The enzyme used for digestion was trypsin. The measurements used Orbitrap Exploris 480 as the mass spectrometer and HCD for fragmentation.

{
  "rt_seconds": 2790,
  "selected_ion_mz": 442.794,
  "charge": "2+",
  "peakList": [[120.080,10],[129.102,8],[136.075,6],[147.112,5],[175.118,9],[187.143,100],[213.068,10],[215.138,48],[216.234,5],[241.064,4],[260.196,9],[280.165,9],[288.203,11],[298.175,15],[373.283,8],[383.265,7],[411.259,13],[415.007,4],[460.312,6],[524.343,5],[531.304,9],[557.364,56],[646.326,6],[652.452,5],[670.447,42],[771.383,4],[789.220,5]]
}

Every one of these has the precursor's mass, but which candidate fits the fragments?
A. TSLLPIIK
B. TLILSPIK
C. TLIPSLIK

Chosen: C (TLIPSLIK).

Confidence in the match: 99%
What each peak is: [(129.102, "y1-H2O"), (147.112, "y1"), (187.143, "a2"), (215.138, "b2"), (260.196, "y2"), (280.165, "int. IPS-H2O"), (298.175, "int. IPS"), (373.283, "y3"), (383.265, "y7-H2O++"), (411.259, "int. LIPS"), (460.312, "y4"), (557.364, "y5"), (670.447, "y6")]